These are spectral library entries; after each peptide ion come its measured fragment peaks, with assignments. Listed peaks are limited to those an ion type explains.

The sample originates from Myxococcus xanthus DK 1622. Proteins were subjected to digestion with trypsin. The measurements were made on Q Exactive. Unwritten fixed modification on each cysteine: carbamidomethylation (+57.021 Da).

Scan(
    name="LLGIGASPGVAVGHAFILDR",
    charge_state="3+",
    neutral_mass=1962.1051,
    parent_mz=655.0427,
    ions=[(143.118, 2991, "int(LG-28)"), (155.082, 1209, "int(PG)"), (171.113, 1747, "int(LG)"), (175.119, 4087, "y1"), (199.181, 10000, "a2"), (227.175, 5518, "b2"), (228.134, 1564, "int(GIG)"), (254.150, 1610, "int(PGV)"), (284.197, 6240, "b3"), (299.172, 905, "int(GIGA)"), (325.187, 1853, "int(PGVA)"), (341.182, 891, "int(SPGV)"), (663.383, 1131, "y5"), (676.378, 8467, "y13^2"), (719.894, 2683, "y14^2"), (734.423, 1843, "y6"), (783.923, 2507, "y16^2"), (868.979, 1080, "y18^2"), (871.485, 1631, "y7"), (928.501, 5430, "y8"), (1027.570, 3293, "y9"), (1098.605, 4507, "y10"), (1254.704, 1174, "y12"), (1351.752, 2937, "y13")]
)
Conf.: 99%

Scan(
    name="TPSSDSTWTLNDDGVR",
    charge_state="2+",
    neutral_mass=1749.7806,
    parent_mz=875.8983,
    ions=[(159.092, 5956, "imm. W"), (171.113, 5666, "a2"), (175.119, 3218, "y1"), (199.108, 6555, "b2"), (286.140, 1825, "b3"), (331.209, 10000, "y3"), (446.237, 4076, "y4"), (675.305, 4394, "y6"), (788.391, 3905, "y7"), (825.372, 3713, "y15^2"), (889.436, 9218, "y8"), (1075.518, 7729, "y9"), (1176.566, 4148, "y10"), (1263.597, 5486, "y11"), (1378.629, 3716, "y12"), (1465.658, 3845, "y13"), (1552.687, 4763, "y14")]
)
Conf.: 99%

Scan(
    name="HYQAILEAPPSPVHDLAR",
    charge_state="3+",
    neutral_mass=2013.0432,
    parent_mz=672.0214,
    ions=[(175.119, 1881, "y1"), (197.129, 1725, "int(PV)"), (215.139, 2715, "int(LE-28)"), (243.133, 1542, "int(LE)"), (273.135, 1180, "a2"), (282.145, 1470, "int(PPS)"), (301.129, 2156, "b2"), (306.166, 931, "y5^2"), (307.158, 706, "b5^2"), (359.240, 1509, "y3"), (404.228, 1724, "y7^2"), (411.176, 998, "b3-18"), (428.220, 955, "b7^2"), (496.269, 1394, "y9^2"), (500.225, 2400, "b4"), (544.796, 10000, "y10^2"), (585.315, 716, "a5"), (611.327, 1471, "y5"), (613.309, 4426, "b5"), (726.393, 2097, "b6"), (807.448, 3413, "y7"), (855.435, 3123, "b7"), (894.482, 1716, "y8"), (926.472, 3115, "b8"), (991.532, 6646, "y9"), (1088.584, 3745, "y10")]
)
Conf.: 99%

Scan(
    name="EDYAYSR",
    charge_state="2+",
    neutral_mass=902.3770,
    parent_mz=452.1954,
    ions=[(84.045, 811, "imm. E-18"), (102.056, 1073, "a1"), (112.087, 477, "imm. R-17"), (136.076, 10000, "imm. Y"), (158.092, 643, "y1-17"), (175.119, 2720, "y1"), (217.082, 1522, "a2"), (227.067, 889, "b2-18"), (245.077, 544, "b2"), (245.124, 461, "y2-17"), (262.151, 2095, "y2"), (390.129, 828, "b3-18"), (425.214, 3469, "y3"), (496.252, 3328, "y4"), (659.316, 1210, "y5")]
)
Conf.: 99%

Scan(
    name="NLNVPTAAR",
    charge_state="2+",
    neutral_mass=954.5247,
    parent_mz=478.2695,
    ions=[(70.066, 10000, "imm. P"), (72.082, 1026, "imm. V"), (86.097, 2454, "imm. L/I"), (87.056, 770, "a1"), (158.092, 259, "y1-17"), (175.119, 1810, "y1"), (200.139, 2461, "a2"), (228.134, 1782, "b2"), (342.177, 754, "b3"), (515.290, 2482, "y5"), (614.362, 453, "y6"), (728.404, 1501, "y7")]
)
Conf.: 99%

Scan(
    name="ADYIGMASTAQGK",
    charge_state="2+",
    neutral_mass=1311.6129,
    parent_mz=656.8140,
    ions=[(104.053, 336, "imm. M"), (129.103, 379, "y1-18"), (136.076, 10000, "imm. Y"), (143.118, 266, "int(IG-28)"), (171.113, 277, "int(IG)"), (187.071, 502, "b2"), (204.135, 519, "y2"), (249.160, 1128, "int(YI-28)"), (277.154, 299, "int(YI)"), (314.183, 280, "y3-18"), (315.166, 380, "y3-17"), (332.193, 641, "y3"), (350.135, 2612, "b3"), (403.230, 632, "y4"), (504.280, 365, "y5"), (591.312, 908, "y6"), (662.347, 1202, "y7"), (793.388, 578, "y8"), (850.409, 3833, "y9"), (963.496, 648, "y10")]
)
Conf.: 99%